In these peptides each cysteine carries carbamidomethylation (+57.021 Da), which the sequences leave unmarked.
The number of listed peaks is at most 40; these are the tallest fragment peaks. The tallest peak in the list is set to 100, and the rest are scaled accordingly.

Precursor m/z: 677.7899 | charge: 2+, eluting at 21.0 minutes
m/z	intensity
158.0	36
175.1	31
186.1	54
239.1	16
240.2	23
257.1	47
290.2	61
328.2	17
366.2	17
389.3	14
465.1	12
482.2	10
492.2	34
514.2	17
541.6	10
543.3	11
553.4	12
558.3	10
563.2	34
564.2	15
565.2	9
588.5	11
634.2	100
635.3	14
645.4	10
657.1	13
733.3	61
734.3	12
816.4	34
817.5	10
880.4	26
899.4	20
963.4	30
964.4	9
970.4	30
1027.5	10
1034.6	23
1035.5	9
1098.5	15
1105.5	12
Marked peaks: 175.1 y1 +R | 290.2 y2 +D | 492.2 y4 +SD | 563.2 y5 +A | 634.2 y6 +A | 733.3 y7 +V | 880.4 y8 +M[Oxidation] | 1027.5 y9 +M[Oxidation] | 514.2 y9²⁺ | 1098.5 y10 +A | 186.1 b2 +NA | 257.1 b3 +A | 328.2 b4 +A | 239.1 b3-H2O | 240.2 b3-NH3 | 158.0 a2 | 564.2 y5 M+1 | 635.3 y6 M+1 | 734.3 y7 M+1
Candidate sequences: {"NAAAM[Oxidation]M[Oxidation]VAASDDR": "very high, 99%"}
PTMs: oxidation on M5 and oxidation on M6
Elemental formula: C51H87N17O22S2
Intensity explained: 66%
Bonds covered: 10 of 12
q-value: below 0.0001
Taxon: Mycolicibacterium smegmatis
Stretches of unproven order: N1-A2, S10-D11

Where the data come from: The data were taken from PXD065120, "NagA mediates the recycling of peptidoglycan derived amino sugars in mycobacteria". The biological source of the sample is Mycolicibacterium smegmatis. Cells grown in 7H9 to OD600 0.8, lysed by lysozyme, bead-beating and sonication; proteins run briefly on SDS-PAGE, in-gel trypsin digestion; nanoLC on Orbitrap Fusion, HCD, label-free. The sample: material: whole cells; medium: Middlebrook 7H9; time: mid-exponential phase (OD600 0.8); genotype: nagA deletion mutant. The peptides come from proteins digested with trypsin. Instrument: Orbitrap Fusion. Expect fragment mass errors of up to 0.5 m/z.